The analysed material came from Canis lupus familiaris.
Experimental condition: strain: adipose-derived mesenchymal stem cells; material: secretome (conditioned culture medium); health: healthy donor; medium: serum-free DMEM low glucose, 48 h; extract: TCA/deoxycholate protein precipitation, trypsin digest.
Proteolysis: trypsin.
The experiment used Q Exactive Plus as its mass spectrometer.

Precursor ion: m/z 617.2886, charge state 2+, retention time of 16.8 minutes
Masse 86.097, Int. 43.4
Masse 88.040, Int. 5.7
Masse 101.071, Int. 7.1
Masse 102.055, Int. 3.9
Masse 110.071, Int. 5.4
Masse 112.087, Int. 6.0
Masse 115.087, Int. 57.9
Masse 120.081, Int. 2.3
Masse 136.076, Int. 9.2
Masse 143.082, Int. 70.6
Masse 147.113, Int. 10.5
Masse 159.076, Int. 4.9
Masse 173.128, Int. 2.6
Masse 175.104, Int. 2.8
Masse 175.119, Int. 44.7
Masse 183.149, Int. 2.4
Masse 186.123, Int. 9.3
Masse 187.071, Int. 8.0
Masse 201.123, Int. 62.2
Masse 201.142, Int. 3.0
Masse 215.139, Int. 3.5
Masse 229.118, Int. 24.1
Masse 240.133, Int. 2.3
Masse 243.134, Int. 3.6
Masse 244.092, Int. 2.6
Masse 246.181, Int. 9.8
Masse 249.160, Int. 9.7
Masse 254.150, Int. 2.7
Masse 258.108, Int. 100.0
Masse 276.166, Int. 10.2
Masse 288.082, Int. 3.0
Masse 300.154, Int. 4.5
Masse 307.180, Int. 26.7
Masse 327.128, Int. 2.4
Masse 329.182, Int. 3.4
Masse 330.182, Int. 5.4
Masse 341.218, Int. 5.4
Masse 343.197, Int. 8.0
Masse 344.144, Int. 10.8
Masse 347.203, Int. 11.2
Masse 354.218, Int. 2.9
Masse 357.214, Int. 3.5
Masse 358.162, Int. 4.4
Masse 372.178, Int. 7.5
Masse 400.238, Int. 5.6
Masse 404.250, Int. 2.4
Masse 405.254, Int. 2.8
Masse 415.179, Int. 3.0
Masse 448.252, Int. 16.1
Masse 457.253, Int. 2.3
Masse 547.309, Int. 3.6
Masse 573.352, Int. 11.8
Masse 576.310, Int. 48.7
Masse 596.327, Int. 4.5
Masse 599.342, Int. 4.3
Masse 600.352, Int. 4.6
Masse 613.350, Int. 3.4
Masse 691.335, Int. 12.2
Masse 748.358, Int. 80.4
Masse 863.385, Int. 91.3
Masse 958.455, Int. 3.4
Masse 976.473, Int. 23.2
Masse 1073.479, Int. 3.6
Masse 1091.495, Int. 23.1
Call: AADLDGDQTATR
Assignment confidence: very high
Also possible: none
Elemental formula: C48H80N16O22 | Calculated mass: 1232.5633 Da | Error: -0.5 ppm | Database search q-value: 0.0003 | Precursor neutral mass: 1232.563 Da | Residues whose order the peaks leave open: none
Annotated peaks: {"imm(L/I)": 86.097, "imm(D)": 88.040, "imm(Q)": 101.071, "imm(R-NH3)": 112.087, "a2": 115.087, "b2": 143.082, "int AD-CO": 159.076, "y1": 175.119, "int AD": 187.071, "int DL-CO": 201.123, "int DL": 229.118, "int DQ": 244.092, "b3": 258.108, "y2": 276.166, "int DGD": 288.082, "int ADL": 300.154, "int DLD": 344.144, "y3": 347.203, "int ADLD": 415.179, "y4": 448.252, "y5": 576.310, "y6": 691.335, "y7": 748.358, "y8": 863.385, "y9-H2O": 958.455, "y9": 976.473, "y10-H2O": 1073.479, "y10": 1091.495}